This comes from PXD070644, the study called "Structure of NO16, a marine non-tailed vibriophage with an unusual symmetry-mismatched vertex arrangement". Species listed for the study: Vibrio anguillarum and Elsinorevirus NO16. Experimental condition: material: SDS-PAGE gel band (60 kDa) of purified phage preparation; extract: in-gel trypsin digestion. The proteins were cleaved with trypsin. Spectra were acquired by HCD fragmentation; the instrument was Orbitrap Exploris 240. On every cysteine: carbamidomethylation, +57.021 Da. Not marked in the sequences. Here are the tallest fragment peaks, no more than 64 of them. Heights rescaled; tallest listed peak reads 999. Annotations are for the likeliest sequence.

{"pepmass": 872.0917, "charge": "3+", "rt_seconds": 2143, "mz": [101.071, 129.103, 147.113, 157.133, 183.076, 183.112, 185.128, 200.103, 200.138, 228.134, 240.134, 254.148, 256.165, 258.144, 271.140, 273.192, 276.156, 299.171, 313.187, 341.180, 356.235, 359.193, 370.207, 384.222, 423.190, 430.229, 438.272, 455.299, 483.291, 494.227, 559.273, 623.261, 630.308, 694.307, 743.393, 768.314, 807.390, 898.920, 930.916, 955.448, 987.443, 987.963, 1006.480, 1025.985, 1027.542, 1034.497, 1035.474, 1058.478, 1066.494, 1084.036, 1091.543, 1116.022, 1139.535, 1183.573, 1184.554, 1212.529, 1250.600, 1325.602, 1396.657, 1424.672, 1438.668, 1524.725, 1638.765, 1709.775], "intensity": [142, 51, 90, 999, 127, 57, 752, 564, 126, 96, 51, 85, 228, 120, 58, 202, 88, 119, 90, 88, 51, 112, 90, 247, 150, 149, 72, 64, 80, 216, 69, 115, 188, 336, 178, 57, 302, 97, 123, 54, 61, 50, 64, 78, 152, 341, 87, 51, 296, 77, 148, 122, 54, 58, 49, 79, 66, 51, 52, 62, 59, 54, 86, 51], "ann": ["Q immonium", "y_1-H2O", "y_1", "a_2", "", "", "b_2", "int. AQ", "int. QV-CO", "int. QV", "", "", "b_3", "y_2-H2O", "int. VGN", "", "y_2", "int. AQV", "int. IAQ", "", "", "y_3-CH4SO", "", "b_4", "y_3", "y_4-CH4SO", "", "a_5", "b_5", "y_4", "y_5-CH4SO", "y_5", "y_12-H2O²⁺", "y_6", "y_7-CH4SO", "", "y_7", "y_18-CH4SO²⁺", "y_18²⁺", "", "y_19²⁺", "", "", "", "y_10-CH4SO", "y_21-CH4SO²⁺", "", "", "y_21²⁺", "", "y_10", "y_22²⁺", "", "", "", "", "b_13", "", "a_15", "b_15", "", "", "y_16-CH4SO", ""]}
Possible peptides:
1. AIAQVGTISANSDSSVGNIIAEAM(+15.99)EK with a sodium ion in place of a proton (+21.982 Da); the site is not settled (high, 90%)
Measured neutral mass: 2613.253 Da